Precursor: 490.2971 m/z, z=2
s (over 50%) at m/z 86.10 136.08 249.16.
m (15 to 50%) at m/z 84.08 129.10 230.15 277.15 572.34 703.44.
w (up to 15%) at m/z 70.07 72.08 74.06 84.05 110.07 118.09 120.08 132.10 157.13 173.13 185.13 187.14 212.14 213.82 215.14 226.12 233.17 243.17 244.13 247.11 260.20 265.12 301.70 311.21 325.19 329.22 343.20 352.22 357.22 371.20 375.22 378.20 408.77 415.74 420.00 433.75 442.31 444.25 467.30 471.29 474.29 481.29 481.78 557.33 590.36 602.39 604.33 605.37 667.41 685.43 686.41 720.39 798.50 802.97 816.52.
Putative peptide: YLTKVDKL
Match confidence: confident
Molecular formula: C46H78N10O13; Theoretical neutral mass: 978.5750 Da; Mass error: +4.8 ppm; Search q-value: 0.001; Protein's organism: Homo sapiens; Precursor neutral mass: 978.580 Da; Residues whose order the peaks leave open: none
Annotation:
* 136.08 = Imm-Y
* 249.16 = a2
* 86.10 = Imm-L/I
* 703.44 = y6
* 84.08 = Imm-K-NH3
* 230.15 = internal-TK
* 277.15 = b2
* 444.25 = internal-TKVD
* 474.29 = y4
* 72.08 = Imm-V
* 685.43 = y6-H2O
* 260.20 = y2
* 375.22 = y3
* 132.10 = y1
* 602.39 = y5
* 329.22 = internal-TKV
* 408.77 = y7++
* 343.20 = internal-KVD
* 244.13 = internal-DK
* 481.29 = parent-H2O++
* 816.52 = y7
* 442.31 = internal-LTKV
* 215.14 = internal-LT
* 352.22 = y6++
* 471.29 = internal-KVDK
* 378.20 = b3
* 481.78 = parent-NH3++
* 311.21 = internal-TKV-H2O
* 605.37 = b5
* 212.14 = internal-TK-H2O
* 720.39 = b6
* 74.06 = Imm-T
* 415.74 = b7-H2O++
* 187.14 = internal-LT-CO
* 243.17 = y2-NH3
* 357.22 = y3-H2O
* 686.41 = y6-NH3
* 301.70 = y5++

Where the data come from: The sample was obtained from Homo sapiens. The study maps the MHC class I immunopeptidome of human melanoma to identify tumor antigens for immunotherapy. HLA class I-bound peptides were immunopurified and sequenced by LC-MS/MS, and the peptides were identified against sample-specific databases built from RNA-sequencing. The deposited runs come from several melanoma samples (cell lines or tumor tissues), each injected once or twice, with no treatment groups. Conditions of this sample: extract: MHC class I immunoprecipitated peptides. Digestion: none; peptides measured without protease treatment. Acquisition instrument: orbitrap.